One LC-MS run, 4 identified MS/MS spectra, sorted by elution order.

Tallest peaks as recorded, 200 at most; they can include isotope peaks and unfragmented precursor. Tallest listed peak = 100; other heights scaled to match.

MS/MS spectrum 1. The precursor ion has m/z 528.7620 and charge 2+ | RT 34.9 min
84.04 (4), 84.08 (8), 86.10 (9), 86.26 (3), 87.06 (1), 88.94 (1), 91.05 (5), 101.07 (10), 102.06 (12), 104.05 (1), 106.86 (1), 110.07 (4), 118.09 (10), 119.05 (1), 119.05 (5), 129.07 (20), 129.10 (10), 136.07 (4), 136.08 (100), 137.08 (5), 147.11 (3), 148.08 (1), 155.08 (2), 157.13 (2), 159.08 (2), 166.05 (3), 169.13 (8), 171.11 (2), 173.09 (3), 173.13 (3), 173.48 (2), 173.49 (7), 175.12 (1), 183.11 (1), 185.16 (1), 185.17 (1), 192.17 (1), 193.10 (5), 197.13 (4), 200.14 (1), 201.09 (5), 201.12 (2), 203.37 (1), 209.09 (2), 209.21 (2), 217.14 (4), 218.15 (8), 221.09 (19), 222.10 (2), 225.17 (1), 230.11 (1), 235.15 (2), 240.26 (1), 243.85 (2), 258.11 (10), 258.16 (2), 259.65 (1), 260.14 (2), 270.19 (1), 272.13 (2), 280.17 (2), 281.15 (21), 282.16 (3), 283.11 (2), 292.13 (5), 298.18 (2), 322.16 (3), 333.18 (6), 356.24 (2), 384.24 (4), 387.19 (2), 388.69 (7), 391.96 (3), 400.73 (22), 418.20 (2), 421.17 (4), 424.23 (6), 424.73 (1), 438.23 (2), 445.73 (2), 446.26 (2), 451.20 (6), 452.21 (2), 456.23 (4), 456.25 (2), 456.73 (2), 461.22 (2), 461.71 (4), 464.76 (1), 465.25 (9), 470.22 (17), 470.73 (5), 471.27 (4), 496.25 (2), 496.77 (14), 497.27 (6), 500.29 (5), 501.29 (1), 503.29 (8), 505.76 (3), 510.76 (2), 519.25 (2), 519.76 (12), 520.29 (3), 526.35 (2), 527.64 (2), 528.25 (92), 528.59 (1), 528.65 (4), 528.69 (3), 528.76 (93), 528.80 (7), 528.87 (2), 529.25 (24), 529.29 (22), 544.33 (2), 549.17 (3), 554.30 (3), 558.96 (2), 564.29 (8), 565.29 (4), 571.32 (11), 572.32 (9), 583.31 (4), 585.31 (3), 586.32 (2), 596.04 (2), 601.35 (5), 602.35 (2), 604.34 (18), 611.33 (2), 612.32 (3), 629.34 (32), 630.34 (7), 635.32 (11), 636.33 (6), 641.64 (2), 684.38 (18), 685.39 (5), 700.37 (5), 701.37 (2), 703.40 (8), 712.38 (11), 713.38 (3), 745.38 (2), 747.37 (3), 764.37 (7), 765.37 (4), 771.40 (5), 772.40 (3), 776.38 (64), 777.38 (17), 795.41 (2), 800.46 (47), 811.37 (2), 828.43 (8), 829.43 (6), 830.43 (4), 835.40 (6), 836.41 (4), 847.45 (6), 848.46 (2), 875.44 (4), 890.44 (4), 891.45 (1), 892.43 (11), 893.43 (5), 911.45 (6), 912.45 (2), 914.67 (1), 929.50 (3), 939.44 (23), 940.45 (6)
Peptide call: RLNSTGM(ox)YV 0.98
Calculated mass: 1055.5070 Da
Organism: Homo sapiens
Residues the ladder does not order: R1-L2, T5-G6
Peaks accounted for: 118.09 is y1+; 281.15 is y2+; 270.19 is b2+; 384.24 is b3+; 471.27 is b4+; 629.34 is b6+; 776.38 is b7+; 388.69 is b7++; 939.44 is b8+; 470.22 is b8++; 554.30 is b5-H2O+; 611.33 is b6-H2O+; 612.32 is b6-NH3+; 712.38 is b7-CH4SO+; 875.44 is b8-CH4SO+; 461.22 is b8-H2O++; 461.71 is b8-NH3++; 356.24 is a3+; 601.35 is a6+; 911.45 is a8+; 496.77 is precursor-CH4SO++; 519.76 is precursor-H2O++; 86.10 is imm(L/I); 87.06 is imm(N); 104.05 is imm(M); 136.08 is imm(Y); 137.08 is imm(Y) iso1; 282.16 is y2+ iso1; 470.73 is b8++ iso1; 497.27 is precursor-CH4SO++ iso1; 602.35 is a6+ iso1; 630.34 is b6+ iso1; 713.38 is b7-CH4SO+ iso1; 777.38 is b7+ iso1; 912.45 is a8+ iso1; 940.45 is b8+ iso1

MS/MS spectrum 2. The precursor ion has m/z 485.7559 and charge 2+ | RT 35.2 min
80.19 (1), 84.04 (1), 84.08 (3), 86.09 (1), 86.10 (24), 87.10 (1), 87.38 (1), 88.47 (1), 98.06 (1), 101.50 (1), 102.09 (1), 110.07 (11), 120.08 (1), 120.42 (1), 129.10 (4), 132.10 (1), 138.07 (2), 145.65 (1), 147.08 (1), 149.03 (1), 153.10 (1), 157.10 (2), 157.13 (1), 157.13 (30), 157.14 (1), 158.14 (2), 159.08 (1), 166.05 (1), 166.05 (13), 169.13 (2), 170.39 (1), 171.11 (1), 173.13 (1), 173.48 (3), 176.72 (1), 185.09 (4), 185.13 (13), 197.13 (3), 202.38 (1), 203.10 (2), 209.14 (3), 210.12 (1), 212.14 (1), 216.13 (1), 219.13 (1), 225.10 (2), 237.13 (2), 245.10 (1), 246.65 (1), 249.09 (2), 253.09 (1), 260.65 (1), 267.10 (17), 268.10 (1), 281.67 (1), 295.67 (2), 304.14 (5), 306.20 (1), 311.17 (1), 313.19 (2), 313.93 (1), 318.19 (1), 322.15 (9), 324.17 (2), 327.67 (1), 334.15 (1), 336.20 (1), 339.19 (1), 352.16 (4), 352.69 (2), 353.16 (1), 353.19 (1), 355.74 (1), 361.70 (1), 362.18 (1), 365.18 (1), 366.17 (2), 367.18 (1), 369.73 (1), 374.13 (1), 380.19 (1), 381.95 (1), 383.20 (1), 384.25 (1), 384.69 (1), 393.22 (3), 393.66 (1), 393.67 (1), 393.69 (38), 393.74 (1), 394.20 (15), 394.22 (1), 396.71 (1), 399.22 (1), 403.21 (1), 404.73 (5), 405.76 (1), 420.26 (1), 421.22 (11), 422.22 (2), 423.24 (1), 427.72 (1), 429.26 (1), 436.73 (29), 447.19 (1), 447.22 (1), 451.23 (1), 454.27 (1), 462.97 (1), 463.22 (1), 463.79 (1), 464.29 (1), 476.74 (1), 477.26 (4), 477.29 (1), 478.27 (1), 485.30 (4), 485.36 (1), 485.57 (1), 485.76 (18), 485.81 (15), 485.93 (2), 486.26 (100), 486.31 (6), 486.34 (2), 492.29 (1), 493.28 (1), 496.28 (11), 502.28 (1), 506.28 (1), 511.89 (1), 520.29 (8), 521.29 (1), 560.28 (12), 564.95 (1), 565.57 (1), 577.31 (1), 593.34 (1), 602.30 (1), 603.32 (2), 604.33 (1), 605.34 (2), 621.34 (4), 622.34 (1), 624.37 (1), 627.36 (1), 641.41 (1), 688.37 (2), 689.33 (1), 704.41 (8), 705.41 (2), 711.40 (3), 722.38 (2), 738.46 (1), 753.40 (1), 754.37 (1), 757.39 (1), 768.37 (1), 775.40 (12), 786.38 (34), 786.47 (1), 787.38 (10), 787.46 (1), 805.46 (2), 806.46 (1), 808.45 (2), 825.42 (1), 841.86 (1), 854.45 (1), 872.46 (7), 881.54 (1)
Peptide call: ALPSHVVTM(ox) 0.99
Calculated mass: 969.4954 Da
Organism: Homo sapiens
Residues the ladder does not order: A1-L2
Peaks accounted for: 166.05 is y1+; 267.10 is y2+; 366.17 is y3+; 602.30 is y5+; 689.33 is y6+; 786.38 is y7+; 393.69 is y7++; 185.13 is b2+; 506.28 is b5+; 605.34 is b6+; 704.41 is b7+; 805.46 is b8+; 203.10 is y2-CH4SO+; 249.09 is y2-H2O+; 447.22 is y4-H2O+; 722.38 is y7-CH4SO+; 768.37 is y7-H2O+; 361.70 is y7-CH4SO++; 384.69 is y7-H2O++; 157.13 is a2+; 485.76 is precursor++; 157.10 is int. PS-CO; 185.09 is int. PS; 209.14 is int. HV-CO; 225.10 is int. SH; 237.13 is int. HV; 304.14 is int. PSH-H2O; 322.15 is int. PSH; 324.17 is int. SHV; 336.20 is int. HVV; 421.22 is int. PSHV; 423.24 is int. SHVV; 520.29 is int. PSHVV; 621.34 is int. PSHVVT; 86.10 is imm(L/I); 110.07 is imm(H); 87.10 is imm(L/I) iso1; 158.14 is a2+ iso1; 268.10 is y2+ iso1; 367.18 is y3+ iso1; 394.20 is y7++ iso1; 422.22 is int. PSHV iso1; 521.29 is int. PSHVV iso1; 622.34 is int. PSHVVT iso1; 705.41 is b7+ iso1; 787.38 is y7+ iso1; 806.46 is b8+ iso1

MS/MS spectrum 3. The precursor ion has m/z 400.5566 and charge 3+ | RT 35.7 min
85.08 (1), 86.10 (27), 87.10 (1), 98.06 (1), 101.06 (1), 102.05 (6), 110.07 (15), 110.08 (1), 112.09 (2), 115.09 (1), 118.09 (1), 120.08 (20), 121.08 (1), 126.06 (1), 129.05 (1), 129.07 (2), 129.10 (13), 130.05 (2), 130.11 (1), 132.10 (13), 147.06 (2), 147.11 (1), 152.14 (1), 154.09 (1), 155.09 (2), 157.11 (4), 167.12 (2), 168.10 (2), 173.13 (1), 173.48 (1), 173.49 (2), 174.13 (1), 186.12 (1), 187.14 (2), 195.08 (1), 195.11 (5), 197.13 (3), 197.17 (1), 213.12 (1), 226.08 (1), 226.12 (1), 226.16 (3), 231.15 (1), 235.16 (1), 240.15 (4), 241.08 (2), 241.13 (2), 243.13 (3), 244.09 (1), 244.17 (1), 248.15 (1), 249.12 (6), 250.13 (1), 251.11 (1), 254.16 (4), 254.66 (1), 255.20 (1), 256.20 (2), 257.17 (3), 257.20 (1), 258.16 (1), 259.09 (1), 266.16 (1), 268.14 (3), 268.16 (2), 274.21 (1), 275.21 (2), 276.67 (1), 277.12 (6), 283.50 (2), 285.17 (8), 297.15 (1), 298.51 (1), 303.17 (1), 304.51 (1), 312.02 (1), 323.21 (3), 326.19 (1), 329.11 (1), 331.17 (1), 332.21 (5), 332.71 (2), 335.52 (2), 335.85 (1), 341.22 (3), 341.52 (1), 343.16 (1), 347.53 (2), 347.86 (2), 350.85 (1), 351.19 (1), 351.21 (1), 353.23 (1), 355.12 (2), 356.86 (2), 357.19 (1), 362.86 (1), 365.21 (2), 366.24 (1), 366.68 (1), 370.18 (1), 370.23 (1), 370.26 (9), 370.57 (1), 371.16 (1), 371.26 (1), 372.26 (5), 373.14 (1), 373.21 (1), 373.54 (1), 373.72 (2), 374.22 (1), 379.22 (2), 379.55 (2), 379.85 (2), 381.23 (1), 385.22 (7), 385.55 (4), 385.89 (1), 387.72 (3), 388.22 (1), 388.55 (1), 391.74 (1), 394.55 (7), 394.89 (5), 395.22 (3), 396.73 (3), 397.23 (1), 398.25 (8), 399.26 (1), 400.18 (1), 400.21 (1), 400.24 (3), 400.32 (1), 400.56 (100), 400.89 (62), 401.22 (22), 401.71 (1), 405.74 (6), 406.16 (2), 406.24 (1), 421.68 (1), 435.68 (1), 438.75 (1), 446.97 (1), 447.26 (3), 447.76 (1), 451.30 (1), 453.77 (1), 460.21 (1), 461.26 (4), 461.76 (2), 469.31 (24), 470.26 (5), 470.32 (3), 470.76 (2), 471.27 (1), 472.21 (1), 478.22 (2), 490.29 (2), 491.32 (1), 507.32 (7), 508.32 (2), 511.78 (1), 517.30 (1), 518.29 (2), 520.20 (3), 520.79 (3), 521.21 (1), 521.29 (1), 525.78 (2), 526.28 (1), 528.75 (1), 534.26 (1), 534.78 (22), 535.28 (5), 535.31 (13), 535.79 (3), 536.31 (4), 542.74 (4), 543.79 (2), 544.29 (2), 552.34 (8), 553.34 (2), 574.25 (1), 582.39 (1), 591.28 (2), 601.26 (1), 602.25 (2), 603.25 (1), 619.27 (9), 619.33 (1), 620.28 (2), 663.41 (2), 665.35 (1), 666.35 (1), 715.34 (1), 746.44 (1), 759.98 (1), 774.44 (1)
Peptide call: RQIHKFEEL 0.99
Calculated mass: 1198.6459 Da
Organism: Homo sapiens
Residues the ladder does not order: R1-Q2
Peaks accounted for: 132.10 is y1+; 665.35 is y5+; 285.17 is b2+; 398.25 is b3+; 535.31 is b4+; 268.16 is b4++; 663.41 is b5+; 332.21 is b5++; 405.74 is b6++; 470.26 is b7++; 534.78 is b8++; 243.13 is y2-H2O+; 268.14 is b2-NH3+; 381.23 is b3-NH3+; 517.30 is b4-H2O+; 518.29 is b4-NH3+; 396.73 is b6-H2O++; 397.23 is b6-NH3++; 461.26 is b7-H2O++; 525.78 is b8-H2O++; 257.17 is a2+; 370.26 is a3+; 507.32 is a4+; 394.55 is precursor-H2O+++; 400.56 is precursor+++; 241.08 is int. EE-H2O; 249.12 is int. FE-CO; 259.09 is int. EE; 266.16 is int. HK; 277.12 is int. FE; 406.16 is int. FEE; 534.26 is int. KFEE; 86.10 is imm(L/I); 102.05 is imm(E); 110.07 is imm(H); 112.09 is imm(R-NH3); 120.08 is imm(F); 87.10 is imm(L/I) iso1; 121.08 is imm(F) iso1; 250.13 is int. FE-CO iso1; 332.71 is b5++ iso1; 371.26 is a3+ iso1; 394.89 is precursor-H2O+++ iso1; 395.22 is precursor-H2O+++ iso2; 399.26 is b3+ iso1; 400.89 is precursor+++ iso1; 401.22 is precursor+++ iso2; 406.24 is b6++ iso1; 461.76 is b7-H2O++ iso1; 470.76 is b7++ iso1; 471.27 is b7++ iso2; 508.32 is a4+ iso1; 526.28 is b8-H2O++ iso1; 536.31 is b4+ iso1; 666.35 is y5+ iso1

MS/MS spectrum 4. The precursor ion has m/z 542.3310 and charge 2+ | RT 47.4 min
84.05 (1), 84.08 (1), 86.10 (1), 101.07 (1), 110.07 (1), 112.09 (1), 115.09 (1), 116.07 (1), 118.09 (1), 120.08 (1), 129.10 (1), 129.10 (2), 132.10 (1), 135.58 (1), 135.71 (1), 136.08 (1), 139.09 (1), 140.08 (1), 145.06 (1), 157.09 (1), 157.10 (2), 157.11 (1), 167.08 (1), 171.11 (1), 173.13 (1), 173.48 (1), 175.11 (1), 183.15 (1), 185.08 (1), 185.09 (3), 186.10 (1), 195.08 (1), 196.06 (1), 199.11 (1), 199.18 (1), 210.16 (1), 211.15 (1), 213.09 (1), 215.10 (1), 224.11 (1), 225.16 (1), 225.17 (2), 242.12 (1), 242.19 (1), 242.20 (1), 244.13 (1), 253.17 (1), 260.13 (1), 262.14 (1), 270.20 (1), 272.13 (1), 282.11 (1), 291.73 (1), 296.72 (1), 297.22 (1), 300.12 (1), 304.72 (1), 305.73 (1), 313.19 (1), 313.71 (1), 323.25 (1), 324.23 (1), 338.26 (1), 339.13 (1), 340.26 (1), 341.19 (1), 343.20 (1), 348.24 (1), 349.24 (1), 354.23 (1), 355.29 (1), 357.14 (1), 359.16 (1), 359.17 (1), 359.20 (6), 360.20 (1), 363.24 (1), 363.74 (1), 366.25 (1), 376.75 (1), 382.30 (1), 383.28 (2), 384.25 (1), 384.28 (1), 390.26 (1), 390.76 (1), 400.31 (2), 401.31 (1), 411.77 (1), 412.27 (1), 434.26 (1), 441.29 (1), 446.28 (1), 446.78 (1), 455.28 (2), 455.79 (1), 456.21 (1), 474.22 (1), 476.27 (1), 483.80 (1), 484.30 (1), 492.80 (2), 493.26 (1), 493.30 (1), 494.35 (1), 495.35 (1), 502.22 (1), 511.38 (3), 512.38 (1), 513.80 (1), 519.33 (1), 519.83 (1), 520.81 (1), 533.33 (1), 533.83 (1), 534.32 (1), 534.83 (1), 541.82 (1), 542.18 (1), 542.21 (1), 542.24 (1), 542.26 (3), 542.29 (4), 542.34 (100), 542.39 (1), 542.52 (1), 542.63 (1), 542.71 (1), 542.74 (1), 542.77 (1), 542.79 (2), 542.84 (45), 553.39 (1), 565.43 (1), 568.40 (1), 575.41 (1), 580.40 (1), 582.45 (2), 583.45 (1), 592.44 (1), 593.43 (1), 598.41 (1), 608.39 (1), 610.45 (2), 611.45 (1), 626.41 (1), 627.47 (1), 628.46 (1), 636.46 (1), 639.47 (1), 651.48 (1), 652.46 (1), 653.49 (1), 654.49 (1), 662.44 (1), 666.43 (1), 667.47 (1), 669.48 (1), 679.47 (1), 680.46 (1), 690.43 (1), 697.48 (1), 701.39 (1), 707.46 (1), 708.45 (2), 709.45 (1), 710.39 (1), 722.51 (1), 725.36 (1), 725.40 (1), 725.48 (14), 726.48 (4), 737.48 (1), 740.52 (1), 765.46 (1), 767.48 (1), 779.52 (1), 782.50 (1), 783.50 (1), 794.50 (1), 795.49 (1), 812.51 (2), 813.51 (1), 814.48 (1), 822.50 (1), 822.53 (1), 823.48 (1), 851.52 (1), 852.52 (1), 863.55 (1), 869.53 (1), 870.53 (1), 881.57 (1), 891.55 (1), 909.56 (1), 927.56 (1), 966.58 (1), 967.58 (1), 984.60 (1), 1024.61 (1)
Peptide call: RLLKVDPSGV 0.99
Calculated mass: 1082.6448 Da
Organism: Homo sapiens
Residues the ladder does not order: none
Peaks accounted for: 118.09 is y1+; 175.11 is y2+; 262.14 is y3+; 359.20 is y4+; 474.22 is y5+; 701.39 is y7+; 814.48 is y8+; 927.56 is y9+; 270.20 is b2+; 383.28 is b3+; 511.38 is b4+; 610.45 is b5+; 305.73 is b5++; 725.48 is b6+; 363.24 is b6++; 822.53 is b7+; 411.77 is b7++; 909.56 is b8+; 455.28 is b8++; 966.58 is b9+; 483.80 is b9++; 157.10 is y2-H2O+; 244.13 is y3-H2O+; 341.19 is y4-H2O+; 456.21 is y5-H2O+; 253.17 is b2-NH3+; 366.25 is b3-NH3+; 494.35 is b4-NH3+; 592.44 is b5-H2O+; 296.72 is b5-H2O++; 707.46 is b6-H2O+; 708.45 is b6-NH3+; 354.23 is b6-H2O++; 891.55 is b8-H2O+; 446.28 is b8-H2O++; 242.20 is a2+; 355.29 is a3+; 582.45 is a5+; 697.48 is a6+; 881.57 is a8+; 533.33 is precursor-H2O++; 542.34 is precursor++; 145.06 is int. SG; 167.08 is int. PS-H2O; 185.09 is int. PS; 213.09 is int. DP; 215.10 is int. VD; 224.11 is int. PSG-H2O; 242.12 is int. PSG; 242.19 is int. LK; 282.11 is int. DPS-H2O; 300.12 is int. DPS; 343.20 is int. KVD; 357.14 is int. DPSG; 84.08 is imm(K-NH3); 86.10 is imm(L/I); 112.09 is imm(R-NH3); 186.10 is int. PS iso1; 297.22 is b5-H2O++ iso1; 360.20 is y4+ iso1; 363.74 is b6++ iso1; 384.28 is b3+ iso1; 412.27 is b7++ iso1; 446.78 is b8-H2O++ iso1; 455.79 is b8++ iso1; 484.30 is b9++ iso1; 495.35 is b4-NH3+ iso1; 512.38 is b4+ iso1; 583.45 is a5+ iso1; 611.45 is b5+ iso1; 709.45 is b6-NH3+ iso1; 726.48 is b6+ iso1; 967.58 is b9+ iso1

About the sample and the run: The sample material stems from Homo sapiens. Experimental condition: run type: fraction series; strain: SK-N-MC expressing HLA-A*02:01; material: cells; health: Ewing sarcoma; treatment: interferon gamma; dose: 100 IU/mL; time: 24 h; extract: HLA class I peptides (bb7.2 immunoprecipitation); fraction: 7. The workflow contained no protease digestion step. Instrument: Orbitrap Fusion; fragmentation: HCD.